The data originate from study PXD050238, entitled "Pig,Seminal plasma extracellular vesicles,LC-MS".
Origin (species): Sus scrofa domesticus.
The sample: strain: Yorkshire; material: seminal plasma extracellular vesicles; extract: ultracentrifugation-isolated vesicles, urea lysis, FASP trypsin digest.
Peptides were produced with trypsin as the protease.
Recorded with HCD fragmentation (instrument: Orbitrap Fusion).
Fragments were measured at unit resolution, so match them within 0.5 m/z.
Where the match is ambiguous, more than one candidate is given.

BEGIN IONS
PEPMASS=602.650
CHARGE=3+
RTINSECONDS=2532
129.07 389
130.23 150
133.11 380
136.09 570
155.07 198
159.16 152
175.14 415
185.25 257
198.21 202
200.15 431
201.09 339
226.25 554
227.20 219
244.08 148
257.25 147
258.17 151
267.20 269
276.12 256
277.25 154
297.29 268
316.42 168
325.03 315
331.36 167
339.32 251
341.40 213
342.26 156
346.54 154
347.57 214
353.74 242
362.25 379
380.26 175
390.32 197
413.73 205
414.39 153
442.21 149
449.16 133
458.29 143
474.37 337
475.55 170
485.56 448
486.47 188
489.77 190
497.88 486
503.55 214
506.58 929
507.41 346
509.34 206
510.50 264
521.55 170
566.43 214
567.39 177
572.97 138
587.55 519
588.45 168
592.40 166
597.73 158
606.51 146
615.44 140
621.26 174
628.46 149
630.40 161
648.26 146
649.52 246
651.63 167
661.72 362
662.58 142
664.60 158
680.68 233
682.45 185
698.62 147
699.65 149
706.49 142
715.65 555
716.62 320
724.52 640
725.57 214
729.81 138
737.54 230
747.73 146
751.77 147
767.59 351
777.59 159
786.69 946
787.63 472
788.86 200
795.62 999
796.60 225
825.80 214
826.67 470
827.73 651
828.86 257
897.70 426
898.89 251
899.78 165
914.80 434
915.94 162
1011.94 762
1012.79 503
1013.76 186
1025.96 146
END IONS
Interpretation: HEIEGTGAPQAQLLWR
Reliability: high
Not ruled out: n/a
Formula: C80H124N24O24
Theoretical neutral mass: 1804.9220 Da
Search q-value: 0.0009
Species: Sus scrofa
Precursor neutral mass: 1804.928 Da
Order taken from the database: H1-G5, T6-G7, L14-R16
Explained peaks:
  474.37 y3
  587.55 y4
  715.65 y5
  786.69 y6
  914.80 y7
  506.58 y8^2
  621.26 y11^2
  566.43 b5
  724.52 b7
  795.62 b8
  698.62 y5-NH3
  706.49 b7-H2O
  777.59 b8-H2O
  649.52 y12^2 or b6-H2O
  588.45 y4+i
  716.62 y5+i
  725.57 b7+i
  787.63 y6+i
  796.60 b8+i
  915.94 y7+i